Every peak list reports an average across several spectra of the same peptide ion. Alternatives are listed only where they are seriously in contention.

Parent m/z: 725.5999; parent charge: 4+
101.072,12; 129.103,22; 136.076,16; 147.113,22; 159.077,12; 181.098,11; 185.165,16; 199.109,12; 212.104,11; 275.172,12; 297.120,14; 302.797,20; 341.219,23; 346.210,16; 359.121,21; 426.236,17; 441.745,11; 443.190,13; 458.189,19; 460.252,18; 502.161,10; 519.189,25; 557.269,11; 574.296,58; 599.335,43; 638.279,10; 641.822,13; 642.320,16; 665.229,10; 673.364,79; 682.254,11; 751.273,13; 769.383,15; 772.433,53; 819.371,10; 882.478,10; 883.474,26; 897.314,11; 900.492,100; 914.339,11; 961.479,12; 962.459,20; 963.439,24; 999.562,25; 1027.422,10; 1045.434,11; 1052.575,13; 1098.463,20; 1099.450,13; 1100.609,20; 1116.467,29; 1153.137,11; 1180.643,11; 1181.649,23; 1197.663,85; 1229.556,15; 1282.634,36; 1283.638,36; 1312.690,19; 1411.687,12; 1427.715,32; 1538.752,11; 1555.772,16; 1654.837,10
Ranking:
#1 SADNMYSYLALVQDDP[Oxidation]TVQVVNNAQK - good, 90%
#2 SADNM[Oxidation]YSYLALVQDDPTVQVVNNAQK - speculative, 5%
PTMs: oxidation on P16 | Molecular formula: C124H195N33O45S | Monoisotopic mass: 2898.3706 Da | Bond coverage: 16 of 25 | Protein: 2',3'-cyclic-nucleotide 2'-phosphodiesterase/3'-nucleotidase (cpdB, P08331) | Residues: 359-384 | Protein's organism: Escherichia coli | Residues the ladder does not order: S1-A2, D3-M5, S7-L9, V12-P16
Assignments, taking the likeliest candidate: 101.072 = Q immonium | 129.103 = y1-H2O | 136.076 = Y immonium | 147.113 = y1 | 159.077 = b2 | 275.172 = y2 | 341.219 = internal LVQ | 346.210 = y3 | 359.121 = internal QDD | 458.189 = internal VQDD | 460.252 = y4 | 502.161 = b5-NH3 | 519.189 = b5 | 557.269 = y5-NH3 | 574.296 = y5 | 665.229 = b6-NH3 | 673.364 = y6 | 682.254 = b6 | 751.273 = b7-H2O | 772.433 = y7 | 883.474 = y8-NH3 | 900.492 = y8 | 914.339 = b8-H2O | 999.562 = y9 | 1027.422 = b9-H2O | 1045.434 = b9 | 1098.463 = b10-H2O | 1099.450 = b10-NH3 | 1100.609 = y10 | 1116.467 = b10 | 1229.556 = b11

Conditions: Taxonomy: Escherichia coli. Peptide fragmentation: HCD.